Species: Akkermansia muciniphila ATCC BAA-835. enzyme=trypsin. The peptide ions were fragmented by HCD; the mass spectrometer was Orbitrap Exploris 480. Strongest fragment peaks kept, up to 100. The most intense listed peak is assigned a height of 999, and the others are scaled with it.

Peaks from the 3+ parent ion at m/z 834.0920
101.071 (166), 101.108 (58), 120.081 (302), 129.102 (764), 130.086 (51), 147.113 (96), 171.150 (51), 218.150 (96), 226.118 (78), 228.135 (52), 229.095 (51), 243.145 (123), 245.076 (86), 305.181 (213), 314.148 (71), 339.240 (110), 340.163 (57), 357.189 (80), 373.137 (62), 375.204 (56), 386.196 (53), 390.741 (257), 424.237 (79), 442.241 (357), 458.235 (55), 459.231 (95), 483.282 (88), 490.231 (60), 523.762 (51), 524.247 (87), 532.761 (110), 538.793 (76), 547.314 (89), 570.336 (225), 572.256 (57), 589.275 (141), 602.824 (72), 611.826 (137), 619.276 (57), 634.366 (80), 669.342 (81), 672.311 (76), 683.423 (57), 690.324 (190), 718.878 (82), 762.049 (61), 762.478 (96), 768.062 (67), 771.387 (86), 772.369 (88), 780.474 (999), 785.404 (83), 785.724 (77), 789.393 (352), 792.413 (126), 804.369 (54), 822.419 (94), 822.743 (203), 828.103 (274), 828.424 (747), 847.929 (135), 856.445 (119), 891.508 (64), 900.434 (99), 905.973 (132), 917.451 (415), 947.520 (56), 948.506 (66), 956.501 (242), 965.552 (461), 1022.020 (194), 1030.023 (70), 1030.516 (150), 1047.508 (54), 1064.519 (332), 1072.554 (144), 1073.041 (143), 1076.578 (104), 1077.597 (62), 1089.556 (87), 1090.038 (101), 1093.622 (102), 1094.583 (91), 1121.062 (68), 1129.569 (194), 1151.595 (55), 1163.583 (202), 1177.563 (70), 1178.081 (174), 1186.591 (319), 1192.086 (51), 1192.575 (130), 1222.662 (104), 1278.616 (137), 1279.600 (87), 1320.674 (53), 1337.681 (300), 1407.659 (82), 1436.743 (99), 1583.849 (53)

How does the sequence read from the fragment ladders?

The precursor ion at m/z 834.0920 carries charge 3+, so its neutral mass is 2499.254 Da.

y-ion series, C-terminus onward, starting at 19.018 (water plus a proton):
y1 147.113: +128.095 = K
y2 218.150: +71.037 = A
y3 305.181: +87.031 = S
y4 442.241: +137.060 = H
y5 570.336: +128.095 = K
y6 683.423: +113.087 = L/I
y7 780.474: +97.051 = P
y9 965.552: +185.078 = a mass that would fit A + N, or G + Q
y10 1093.622: +128.070 = Q
y11 1222.662: +129.040 = E
y12 1337.681: +115.019 = D
y13 1436.743: +99.062 = V
Between the last y ion and the whole peptide (MH+): 1063.52 = a gap, left open

b ions read from the N-terminal end; the starting point is a proton (1.007):
b2 243.145: +242.138 = a mass that would fit E + L/I, or K + N
b3 357.189: +114.044 = N
b4 458.235: +101.046 = T
b5 589.275: +131.040 = M
b6 690.324: +101.049 = T
b7 789.393: +99.069 = V
b8 917.451: +128.058 = Q
b9 1064.519: +147.068 = F
b10 1163.583: +99.064 = V
b11 1278.616: +115.033 = D
b12 1407.659: +129.043 = E

From these steps alone: [242.138]NTMTVQFVDEQ[185.078]PLKHSAK. L is written for L/I.

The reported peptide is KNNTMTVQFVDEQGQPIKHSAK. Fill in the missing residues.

KN weighs 242.138, for the gap of 242.138.
GQ weighs 185.080, for the gap of 185.078.
Calculated mass 2499.254 Da; observed 2499.254 Da.

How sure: very strong
Annotated peaks: 780.474 = y7, 129.102 = y1-H2O, 828.424 = prec-NH3+++, 965.552 = y9, 917.451 = b8, 442.241 = y4, 789.393 = b7, 1064.519 = b9, 1186.591 = y21++, 120.081 = imm(F), 1337.681 = y12, 828.103 = prec-H2O+++, 390.741 = y7++, 956.501 = y17++, 570.336 = y5, 305.181 = y3, 1163.583 = b10, 1129.569 = y20++, 1022.020 = y18++, 690.324 = b6, 1178.081 = y21-NH3++, 101.071 = imm(Q), 1030.516 = b18++ isotope, 1072.554 = y19++, 589.275 = b5, 611.826 = y11++, 1278.616 = b11, 847.929 = y15-NH3++, 905.973 = y16++, 792.413 = y14++, 243.145 = b2, 856.445 = y15++, 532.761 = b9++, 339.240 = int. PIK, 1076.578 = y10-NH3, 1222.662 = y11, 1093.622 = y10, 1090.038 = b19-NH3++, 900.434 = b8-NH3, 1436.743 = y13, 147.113 = y1, 218.150 = y2, 459.231 = b8++, 547.314 = y10++, 772.369 = b7-NH3, 483.282 = y9++, 524.247 = b9-NH3++, 1089.556 = b19-H2O++, 245.076 = int. DE, 771.387 = b7-H2O, 718.878 = y13++, 1407.659 = b12, 669.342 = y12++, 357.189 = b3, 634.366 = int. PIKHSA, 424.237 = y4-H2O, 226.118 = b2-NH3, 672.311 = b6-H2O, 538.793 = y10-NH3++, 602.824 = y11-H2O++, 314.148 = int. QGQ, 1177.563 = b21++, 1030.023 = b18++, 1121.062 = y20-NH3++, 891.508 = y8-NH3, 373.137 = int. DEQ, 490.231 = int. QFVD, 101.108 = a1, 340.163 = b3-NH3, 683.423 = y6, 572.256 = b5-NH3, 375.204 = int. VQF, 458.235 = b4, 1047.508 = b9-NH3, 386.196 = b7-H2O++, 1320.674 = y12-NH3, 228.135 = int. VQ, 130.086 = y1-NH3, 229.095 = int. NN, 523.762 = b9-H2O++